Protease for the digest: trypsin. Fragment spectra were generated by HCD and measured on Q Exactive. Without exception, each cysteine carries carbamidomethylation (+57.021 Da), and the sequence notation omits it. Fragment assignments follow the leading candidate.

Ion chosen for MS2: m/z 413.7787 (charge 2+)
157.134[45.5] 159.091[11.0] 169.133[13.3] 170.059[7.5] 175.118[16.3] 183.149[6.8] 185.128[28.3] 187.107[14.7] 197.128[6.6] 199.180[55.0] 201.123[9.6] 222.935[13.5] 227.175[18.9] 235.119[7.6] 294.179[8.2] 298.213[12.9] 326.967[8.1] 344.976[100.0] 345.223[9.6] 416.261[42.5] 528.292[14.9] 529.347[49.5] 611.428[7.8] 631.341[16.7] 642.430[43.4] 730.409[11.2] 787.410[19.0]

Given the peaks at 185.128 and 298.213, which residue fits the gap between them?
Spacing 113.085 -> leucine or isoleucine (L/I), residue mass 113.084.

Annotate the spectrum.
175.118 = y1 +R | 345.223 = y3 +GL | 416.261 = y4 +A | 529.347 = y5 +L | 642.430 = y6 +L | 185.128 = b2 +AL | 298.213 = b3 +L | 157.134 = a2 | 199.180 = internal-LL-CO | 227.175 = internal-LL

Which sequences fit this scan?
ALLLAGLR
Confidence: 99%
Alternatives: none close

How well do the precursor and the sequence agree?
The calculated m/z comes out at 413.7791, for an error of -0.9 ppm.

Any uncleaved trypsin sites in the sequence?
No, none.

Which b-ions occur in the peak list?
b2 and b3.

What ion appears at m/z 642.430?
mz=642.430; ion=y6; description=the last 6 residues (LLAGLR), charge 1+